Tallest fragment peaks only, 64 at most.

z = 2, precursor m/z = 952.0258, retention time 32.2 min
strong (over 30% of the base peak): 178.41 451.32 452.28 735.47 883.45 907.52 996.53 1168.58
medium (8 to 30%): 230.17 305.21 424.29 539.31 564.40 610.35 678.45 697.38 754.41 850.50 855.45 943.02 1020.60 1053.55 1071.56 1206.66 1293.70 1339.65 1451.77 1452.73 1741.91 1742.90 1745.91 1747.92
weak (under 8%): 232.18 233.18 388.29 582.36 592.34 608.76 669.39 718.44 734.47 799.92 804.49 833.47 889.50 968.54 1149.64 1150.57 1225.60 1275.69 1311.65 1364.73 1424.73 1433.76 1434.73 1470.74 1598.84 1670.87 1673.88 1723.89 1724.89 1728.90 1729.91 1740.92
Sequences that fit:
#1 (tmtpro)-FSASGELGN(deam)GNIK(tmtpro) (confidence 99%)
Intensity explained: 77% | From protein: Proliferating cell nuclear antigen (PCNA, P12004) | Location: 169-181 | Organism: Homo sapiens | Measured neutral mass: 1902.037 Da | Order not fixed by the main ion series: none
Ion assignments: 305.21 = tag ion, 424.29 = a1, 451.32 = y1, 452.28 = b1, 539.31 = b2, 564.40 = y2, 582.36 = a3, 592.34 = b3-H2O, 610.35 = b3, 669.39 = a4, 678.45 = y3, 697.38 = b4, 718.44 = y4-NH3, 735.47 = y4, 754.41 = b5, 833.47 = y5-NH3, 850.50 = y5, 855.45 = a6, 883.45 = b6, 907.52 = y6, 943.02 = p-H2O^2, 968.54 = a7, 996.53 = b7, 1020.60 = y7, 1053.55 = b8, 1149.64 = y8, 1150.57 = b9-H2O, 1168.58 = b9, 1206.66 = y9, 1225.60 = b10, 1275.69 = y10-H2O, 1293.70 = y10, 1311.65 = a11, 1339.65 = b11, 1364.73 = y11, 1424.73 = a12, 1433.76 = y12-H2O, 1451.77 = y12, 1452.73 = b12

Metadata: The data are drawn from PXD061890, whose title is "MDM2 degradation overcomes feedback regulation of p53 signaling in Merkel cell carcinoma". Source organism: Homo sapiens. The sample was digested using trypsin. Tandem mass spectra were obtained on Orbitrap Fusion Lumos by means of HCD fragmentation.